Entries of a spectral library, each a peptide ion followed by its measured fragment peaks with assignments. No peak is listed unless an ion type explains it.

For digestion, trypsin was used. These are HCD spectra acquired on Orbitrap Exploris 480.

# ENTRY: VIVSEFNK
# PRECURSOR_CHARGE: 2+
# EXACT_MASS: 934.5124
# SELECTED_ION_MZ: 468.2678
       m/z     I(rel)        ion
--------------------------------
   102.056         55      imm E
   120.082        175      imm F
   129.103        153    y1-H2O+
   147.113         54        y1+
   185.166        999        a2+
   213.160        355        b2+
   244.130         44    y2-NH3+
   261.158        199        y2+
   408.227        147        y3+
   537.270         96        y4+
   624.301        386        y5+
   723.372        959        y6+
   836.453        184        y7+
Estimated probability: 0.99